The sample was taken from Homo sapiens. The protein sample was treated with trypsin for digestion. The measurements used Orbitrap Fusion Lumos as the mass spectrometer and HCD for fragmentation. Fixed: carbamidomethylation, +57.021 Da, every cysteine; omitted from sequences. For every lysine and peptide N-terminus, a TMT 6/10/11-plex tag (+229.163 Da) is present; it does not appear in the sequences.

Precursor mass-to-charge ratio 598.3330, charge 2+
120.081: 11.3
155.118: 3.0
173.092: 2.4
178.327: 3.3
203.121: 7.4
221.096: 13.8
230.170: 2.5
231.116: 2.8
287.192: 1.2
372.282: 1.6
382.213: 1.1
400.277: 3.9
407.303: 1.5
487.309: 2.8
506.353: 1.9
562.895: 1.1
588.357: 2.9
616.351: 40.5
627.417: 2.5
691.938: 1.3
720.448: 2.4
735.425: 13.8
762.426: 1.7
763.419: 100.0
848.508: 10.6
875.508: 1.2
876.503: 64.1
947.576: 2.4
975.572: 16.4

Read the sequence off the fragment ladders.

The precursor at m/z 598.3330, charge 2+, has a neutral mass of 1194.651 Da.

b series, N-terminal residue first, counted from a proton (1.007):
b1 287.192: +286.185 = G with the terminal +229.16
b2 400.277: +113.085 = L/I
b3 487.309: +87.032 = S
b4 616.351: +129.042 = E
b5 763.419: +147.068 = F
b6 876.503: +113.084 = L/I
b7 975.572: +99.069 = V
The last b ion falls 202.08 short of MH+ minus water, which corresponds to possibly A + M, or D + S, or T + T

Together the steps give GLSEFLV[gap 202.08], with each open stretch written as its mass. L = Leu or Ile.

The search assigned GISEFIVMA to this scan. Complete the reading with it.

202.08 = MA (calculated 202.078)
The whole peptide comes to 1194.652 Da, against 1194.651 measured.

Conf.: 0.99
What each peak is:
221.096 → y2
287.192 → b1
400.277 → b2
487.309 → b3
616.351 → b4
763.419 → b5
876.503 → b6
975.572 → b7
372.282 → a2
588.357 → a4
735.425 → a5
848.508 → a6
947.576 → a7
203.121 → int. VM-CO
231.116 → int. VM
120.081 → immonium F
230.170 → whole tag